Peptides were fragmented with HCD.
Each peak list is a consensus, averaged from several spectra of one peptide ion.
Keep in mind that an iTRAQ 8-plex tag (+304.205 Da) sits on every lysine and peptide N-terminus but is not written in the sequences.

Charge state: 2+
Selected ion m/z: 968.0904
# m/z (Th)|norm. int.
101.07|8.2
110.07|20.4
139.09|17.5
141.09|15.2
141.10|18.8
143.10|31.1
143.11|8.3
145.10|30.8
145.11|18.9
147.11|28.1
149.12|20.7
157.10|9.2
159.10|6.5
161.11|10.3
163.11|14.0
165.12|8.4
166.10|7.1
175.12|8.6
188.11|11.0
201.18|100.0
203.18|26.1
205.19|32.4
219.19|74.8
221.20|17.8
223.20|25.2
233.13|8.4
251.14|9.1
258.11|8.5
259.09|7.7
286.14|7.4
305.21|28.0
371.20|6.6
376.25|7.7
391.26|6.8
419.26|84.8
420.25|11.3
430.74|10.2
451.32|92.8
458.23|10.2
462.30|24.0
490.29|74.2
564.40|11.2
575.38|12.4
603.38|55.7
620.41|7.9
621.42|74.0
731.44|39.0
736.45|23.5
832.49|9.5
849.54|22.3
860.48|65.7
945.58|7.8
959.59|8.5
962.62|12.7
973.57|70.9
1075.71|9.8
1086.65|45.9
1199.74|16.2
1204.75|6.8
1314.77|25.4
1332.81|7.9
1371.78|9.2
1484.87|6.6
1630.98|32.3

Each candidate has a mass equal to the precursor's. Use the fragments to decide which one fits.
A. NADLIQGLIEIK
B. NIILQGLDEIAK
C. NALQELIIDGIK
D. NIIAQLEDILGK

C
Match counts for b and y ions: 6 for A, 3 for B, 20 for C and 7 for D.

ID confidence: very high
Fragment matches:
101.07 → immonium Q
258.11 → internal QE
286.14 → internal IDG
305.21 → whole tag
371.20 → internal LQE
391.26 → a1
419.26 → b1
451.32 → y1
462.30 → a2
490.29 → b2
564.40 → y2
575.38 → a3
603.38 → b3
621.42 → y3
731.44 → b4
736.45 → y4
832.49 → a5
849.54 → y5
860.48 → b5
945.58 → a6
959.59 → parent-NH3^2
962.62 → y6
973.57 → b6
1075.71 → y7
1086.65 → b7
1199.74 → b8
1204.75 → y8
1314.77 → b9
1332.81 → y9
1371.78 → b10
1484.87 → b11